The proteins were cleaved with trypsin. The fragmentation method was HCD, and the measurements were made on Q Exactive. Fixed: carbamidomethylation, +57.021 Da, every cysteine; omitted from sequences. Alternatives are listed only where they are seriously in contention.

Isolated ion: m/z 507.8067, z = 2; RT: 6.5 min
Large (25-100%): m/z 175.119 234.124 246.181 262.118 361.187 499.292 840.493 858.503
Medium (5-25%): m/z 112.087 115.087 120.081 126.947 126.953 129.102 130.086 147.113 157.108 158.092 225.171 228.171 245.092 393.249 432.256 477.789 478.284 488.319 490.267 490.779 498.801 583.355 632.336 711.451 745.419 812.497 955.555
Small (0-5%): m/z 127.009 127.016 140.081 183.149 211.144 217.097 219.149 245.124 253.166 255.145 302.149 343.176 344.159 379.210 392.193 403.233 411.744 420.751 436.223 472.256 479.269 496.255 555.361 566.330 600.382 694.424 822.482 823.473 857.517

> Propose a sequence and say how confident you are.
RLLAEKER (prob. 99%)

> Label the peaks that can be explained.
112.087 imm. R-NH3, 157.108 y1-H2O, 158.092 y1-NH3, 175.119 y1, 219.149 b4-NH3^2, 253.166 b2-NH3, 411.744 b7-H2O^2, 420.751 b7^2, 432.256 y3, 498.801 precursor-H2O^2, 499.292 precursor-NH3^2, 555.361 a5, 566.330 b5-NH3, 583.355 b5, 632.336 y5, 694.424 b6-NH3, 711.451 b6, 745.419 y6, 812.497 a7, 822.482 b7-H2O, 823.473 b7-NH3, 840.493 b7, 858.503 y7